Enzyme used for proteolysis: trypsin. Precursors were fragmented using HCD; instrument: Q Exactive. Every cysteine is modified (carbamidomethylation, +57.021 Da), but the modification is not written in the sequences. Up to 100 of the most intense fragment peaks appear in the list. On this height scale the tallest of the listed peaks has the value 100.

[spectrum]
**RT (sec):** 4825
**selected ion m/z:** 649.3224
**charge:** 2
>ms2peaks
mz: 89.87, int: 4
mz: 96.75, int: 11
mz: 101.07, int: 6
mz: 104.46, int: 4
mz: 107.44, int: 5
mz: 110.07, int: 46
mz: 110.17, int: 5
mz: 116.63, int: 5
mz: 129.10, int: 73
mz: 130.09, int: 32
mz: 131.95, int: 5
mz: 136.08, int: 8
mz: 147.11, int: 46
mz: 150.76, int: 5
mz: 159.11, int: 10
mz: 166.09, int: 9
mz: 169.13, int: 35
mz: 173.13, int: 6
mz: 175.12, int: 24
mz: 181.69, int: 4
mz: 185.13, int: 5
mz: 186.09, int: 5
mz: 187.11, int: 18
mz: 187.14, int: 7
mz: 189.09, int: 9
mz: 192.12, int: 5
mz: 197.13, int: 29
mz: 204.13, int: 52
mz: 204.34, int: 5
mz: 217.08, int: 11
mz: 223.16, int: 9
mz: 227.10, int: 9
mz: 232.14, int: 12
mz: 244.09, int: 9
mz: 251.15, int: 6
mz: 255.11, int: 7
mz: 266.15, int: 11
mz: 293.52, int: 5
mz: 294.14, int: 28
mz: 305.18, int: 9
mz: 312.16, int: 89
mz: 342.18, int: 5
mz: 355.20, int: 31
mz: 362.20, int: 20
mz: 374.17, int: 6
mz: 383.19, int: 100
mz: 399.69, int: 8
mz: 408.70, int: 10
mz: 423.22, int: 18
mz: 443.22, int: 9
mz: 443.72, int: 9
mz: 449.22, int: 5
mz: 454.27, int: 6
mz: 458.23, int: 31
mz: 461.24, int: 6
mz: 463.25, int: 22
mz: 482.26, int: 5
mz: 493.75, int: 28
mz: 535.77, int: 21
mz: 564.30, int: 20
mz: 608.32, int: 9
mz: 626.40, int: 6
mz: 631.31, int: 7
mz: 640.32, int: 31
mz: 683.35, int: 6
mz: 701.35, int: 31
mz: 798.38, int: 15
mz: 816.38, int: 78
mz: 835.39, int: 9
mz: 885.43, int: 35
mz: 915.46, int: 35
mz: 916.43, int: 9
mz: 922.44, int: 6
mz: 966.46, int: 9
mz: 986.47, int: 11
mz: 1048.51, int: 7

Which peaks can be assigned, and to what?
* 147.11 = y1
* 204.13 = y2
* 305.18 = y3
* 362.20 = y4
* 463.25 = y5
* 564.30 = y6
* 701.35 = y7
* 816.38 = y8
* 408.70 = y8^2+
* 915.46 = y9
* 458.23 = y9^2+
* 986.47 = y10
* 493.75 = y10^2+
* 312.16 = b3
* 383.19 = b4
* 482.26 = b5
* 835.39 = b8
* 129.10 = y1-18
* 130.09 = y1-17
* 187.11 = y2-17
* 683.35 = y7-18
* 342.18 = y7-18^2+
* 798.38 = y8-18
* 399.69 = y8-18^2+
* 449.22 = y9-18^2+
* 294.14 = b3-18
* 355.20 = a4
* 454.27 = a5
* 640.32 = precursor-18^2+
* 185.13 = internal LA
* 101.07 = immonium Q
* 110.07 = immonium H

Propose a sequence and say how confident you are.
[Gln->pyro-Glu]-QSLAVDHTTGTGK
Conf.: 99%

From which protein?
MAM domain-containing protein (TRIADDRAFT_59475, B3S5U1, Trichoplax adhaerens), residues 2778 to 2790.

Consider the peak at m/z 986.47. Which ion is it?
m/z 986.47 is labelled y10, which refers to the last 10 residues (AVDHTTGTGK), charge 1+.

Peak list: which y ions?
y1, y2, y3, y4, y5, y6, y7, y8, y9 and y10.